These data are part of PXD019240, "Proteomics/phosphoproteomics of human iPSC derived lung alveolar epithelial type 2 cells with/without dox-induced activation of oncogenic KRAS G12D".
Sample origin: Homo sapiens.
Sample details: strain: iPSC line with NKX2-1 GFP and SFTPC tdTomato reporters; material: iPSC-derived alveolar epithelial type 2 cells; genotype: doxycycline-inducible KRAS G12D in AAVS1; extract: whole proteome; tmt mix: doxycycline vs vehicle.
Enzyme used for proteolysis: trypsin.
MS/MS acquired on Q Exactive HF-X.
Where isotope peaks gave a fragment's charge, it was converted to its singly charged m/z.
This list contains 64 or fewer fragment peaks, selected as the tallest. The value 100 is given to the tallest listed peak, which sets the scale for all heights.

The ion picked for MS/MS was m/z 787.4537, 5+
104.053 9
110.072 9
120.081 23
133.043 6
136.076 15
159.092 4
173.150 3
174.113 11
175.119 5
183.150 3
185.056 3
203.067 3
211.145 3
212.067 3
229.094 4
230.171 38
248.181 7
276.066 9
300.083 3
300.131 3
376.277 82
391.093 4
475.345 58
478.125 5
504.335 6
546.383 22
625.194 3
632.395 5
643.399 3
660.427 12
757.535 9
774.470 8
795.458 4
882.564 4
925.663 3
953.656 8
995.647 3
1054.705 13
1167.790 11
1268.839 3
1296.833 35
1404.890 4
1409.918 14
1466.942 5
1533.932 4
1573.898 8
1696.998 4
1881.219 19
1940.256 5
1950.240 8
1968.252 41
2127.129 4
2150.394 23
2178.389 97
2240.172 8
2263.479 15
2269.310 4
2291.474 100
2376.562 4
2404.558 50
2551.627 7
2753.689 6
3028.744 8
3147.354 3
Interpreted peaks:
104.053  immonium M
120.081  immonium F
133.043  immonium C(cam)
183.150  int(PL-28)
185.056  int(SD-18)
203.067  int(SD)
211.145  int(PL)
229.094  int(NN)
230.171  whole tag
276.066  int(DC(+57.02))
300.131  int(NNA)
376.277  y1
391.093  int(DC(+57.02)D)
475.345  y2
478.125  int(SDC(+57.02)D)
546.383  y3
643.399  y4-17
660.427  y4
757.535  b3
774.470  y5
925.663  a5
953.656  b5
1054.705  b6
1167.790  b7
1268.839  a8
1296.833  b8
1409.918  b9
1466.942  b10
1881.219  b12
1940.256  a13
1950.240  b13-18
1968.252  b13
2150.394  a15
2178.389  b15
2263.479  a16
2291.474  b16
2376.562  a17
2404.558  b17
2551.627  b18
2753.689  b20
3028.744  b22
Call: (+229.16)-GIK(+229.16)PVTLELGGK(+229.16)SPLIIFSDC(+57.02)DMNNAVK(+229.16) [0.99]
Modified residues: a TMT 6/10/11-plex tag on the N-terminus, a TMT 6/10/11-plex tag on K3, a TMT 6/10/11-plex tag on K12, carbamidomethylation on C21 and a TMT 6/10/11-plex tag on K28
Backbone bonds with an ion: 20 of 27
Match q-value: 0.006
Protein's organism: Homo sapiens
Measured neutral mass: 3932.232 Da
Stretches of unproven order: G1-K3, P4-V5, G11-K12, P14-L15, S19-D20, C21-D22